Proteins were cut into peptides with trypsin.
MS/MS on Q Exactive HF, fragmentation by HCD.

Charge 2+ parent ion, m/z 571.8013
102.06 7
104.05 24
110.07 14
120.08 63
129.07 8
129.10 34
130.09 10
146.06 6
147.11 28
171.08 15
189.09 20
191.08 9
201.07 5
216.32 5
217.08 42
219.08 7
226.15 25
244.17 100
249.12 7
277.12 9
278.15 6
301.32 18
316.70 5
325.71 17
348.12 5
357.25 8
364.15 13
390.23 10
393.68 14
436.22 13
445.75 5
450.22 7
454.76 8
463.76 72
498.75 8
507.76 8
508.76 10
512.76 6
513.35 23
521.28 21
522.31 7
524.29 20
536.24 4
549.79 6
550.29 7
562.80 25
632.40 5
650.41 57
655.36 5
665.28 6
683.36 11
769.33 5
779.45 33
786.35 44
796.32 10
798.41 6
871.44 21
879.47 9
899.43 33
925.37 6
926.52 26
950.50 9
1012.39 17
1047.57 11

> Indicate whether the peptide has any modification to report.
No, none to report.

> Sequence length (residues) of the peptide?
Residues: 9.

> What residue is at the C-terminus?
Lysine (K).

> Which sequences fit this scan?
TDFEHRIPK (99%)

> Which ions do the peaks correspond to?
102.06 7 E immonium
104.05 24 n/a
110.07 14 H immonium
120.08 63 F immonium
129.07 8 n/a
129.10 34 y1-H2O
130.09 10 y1-NH3
146.06 6 n/a
147.11 28 y1
171.08 15 n/a
189.09 20 a2
191.08 9 n/a
201.07 5 n/a
216.32 5 n/a
217.08 42 b2
219.08 7 n/a
226.15 25 y2-H2O
244.17 100 y2
249.12 7 internal FE-CO
277.12 9 internal FE
278.15 6 n/a
301.32 18 n/a
316.70 5 n/a
325.71 17 y5^2
348.12 5 n/a
357.25 8 y3
364.15 13 b3
390.23 10 y6^2
393.68 14 b6^2
436.22 13 n/a
445.75 5 n/a
450.22 7 b7^2
454.76 8 y7-H2O^2
463.76 72 y7^2
498.75 8 b8^2
507.76 8 n/a
508.76 10 n/a
512.76 6 y8-NH3^2
513.35 23 y4
521.28 21 y8^2
522.31 7 n/a
524.29 20 n/a
536.24 4 n/a
549.79 6 n/a
550.29 7 n/a
562.80 25 prec-H2O^2
632.40 5 n/a
650.41 57 y5
655.36 5 n/a
665.28 6 n/a
683.36 11 n/a
769.33 5 n/a
779.45 33 y6
786.35 44 b6
796.32 10 n/a
798.41 6 n/a
871.44 21 a7
879.47 9 n/a
899.43 33 b7
925.37 6 n/a
926.52 26 y7
950.50 9 n/a
1012.39 17 n/a
1047.57 11 n/a